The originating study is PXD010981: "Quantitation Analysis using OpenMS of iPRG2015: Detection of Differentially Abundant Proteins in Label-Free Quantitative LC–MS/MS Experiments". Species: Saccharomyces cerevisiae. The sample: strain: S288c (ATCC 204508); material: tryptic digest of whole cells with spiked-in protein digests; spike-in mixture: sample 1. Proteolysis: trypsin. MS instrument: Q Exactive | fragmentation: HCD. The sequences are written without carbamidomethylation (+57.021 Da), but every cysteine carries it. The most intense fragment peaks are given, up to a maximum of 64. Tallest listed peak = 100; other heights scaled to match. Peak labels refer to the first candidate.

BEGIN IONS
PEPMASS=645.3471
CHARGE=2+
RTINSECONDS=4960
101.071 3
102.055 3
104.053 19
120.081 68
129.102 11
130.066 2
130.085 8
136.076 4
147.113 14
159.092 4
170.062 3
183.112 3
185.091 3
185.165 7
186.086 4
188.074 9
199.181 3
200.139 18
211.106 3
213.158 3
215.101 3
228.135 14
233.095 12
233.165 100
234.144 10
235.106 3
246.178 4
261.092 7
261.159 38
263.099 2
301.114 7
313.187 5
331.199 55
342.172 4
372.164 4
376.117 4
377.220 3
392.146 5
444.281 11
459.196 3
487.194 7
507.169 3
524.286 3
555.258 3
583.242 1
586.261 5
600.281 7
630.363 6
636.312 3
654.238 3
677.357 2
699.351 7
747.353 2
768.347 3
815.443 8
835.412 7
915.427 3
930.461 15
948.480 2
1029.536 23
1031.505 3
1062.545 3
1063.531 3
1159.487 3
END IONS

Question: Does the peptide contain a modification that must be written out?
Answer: Nope.

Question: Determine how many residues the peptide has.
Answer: It contains 11 residues.

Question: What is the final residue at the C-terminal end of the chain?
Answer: Lysine (K).

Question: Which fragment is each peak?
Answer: imm Q = 101.071, imm F = 120.081, y1-H2O = 129.102, y1-NH3 = 130.085, y1 = 147.113, imm W = 159.092, internal-PS = 185.091, internal-IV-CO = 185.165, internal-GQ = 186.086, internal-IV = 213.158, internal-VD = 215.101, a2 = 233.165, y2 = 234.144, b2 = 261.159, internal-DGQ = 301.114, y3-H2O = 313.187, y3 = 331.199, internal-GQW = 372.164, y4 = 444.281, internal-DGQW = 487.194, y5 = 630.363, y7 = 815.443, y8 = 930.461, y9 = 1029.536

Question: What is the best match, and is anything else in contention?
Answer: FIVDGQWLPSK, 0.99

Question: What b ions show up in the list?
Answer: b2.

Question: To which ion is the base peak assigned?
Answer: m/z: 233.165 | Ion: a2 | Description: the first 2 residues (FI), charge 1+, minus CO